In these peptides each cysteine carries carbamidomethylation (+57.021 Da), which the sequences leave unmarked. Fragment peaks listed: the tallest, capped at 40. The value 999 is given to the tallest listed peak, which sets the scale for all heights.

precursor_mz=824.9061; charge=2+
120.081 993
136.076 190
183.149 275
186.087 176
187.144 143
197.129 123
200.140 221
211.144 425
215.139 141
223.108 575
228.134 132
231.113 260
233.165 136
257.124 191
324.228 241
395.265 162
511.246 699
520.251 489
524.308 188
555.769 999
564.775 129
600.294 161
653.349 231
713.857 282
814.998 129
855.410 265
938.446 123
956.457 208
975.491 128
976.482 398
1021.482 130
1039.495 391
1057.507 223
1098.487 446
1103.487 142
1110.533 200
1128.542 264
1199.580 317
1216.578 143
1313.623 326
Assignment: PLLAEESDTTAANLFG (0.99)
PTMs: none
Calculated mass: 1647.7992 Da
From protein: Slr0151 protein (slr0151, P74450)
Order not shown by the fragments: P1-L2, S7-D8, F15-G16
Annotation: 120.08 imm(F), 223.11 y2, 211.14 b2, 1039.50 b10-H2O, 1313.62 b13, 1199.58 b12, 183.15 a2, 855.41 b8, 1128.54 b11, 324.23 b3, 653.35 b6, 1057.51 b10, 200.14 int NL-CO, 956.46 b9, 1110.53 b11-H2O, 257.12 int AAN, 524.31 b5, 186.09 int AN, 395.27 b4, 228.13 int NL, 938.45 b9-H2O

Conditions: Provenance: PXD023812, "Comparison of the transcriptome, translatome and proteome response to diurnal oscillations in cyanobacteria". Sample source (organism): Synechocystis sp. PCC 6803 substr. GT-I. Experimental condition: strain: PCC 6803 substrain GT-I; material: cells; medium: BG-11; setting: turbidostat photobioreactor, artificial day-night light regime, 7% CO2. Proteolysis: trypsin. The mass spectrometer used was Q Exactive HF, with HCD as the fragmentation method.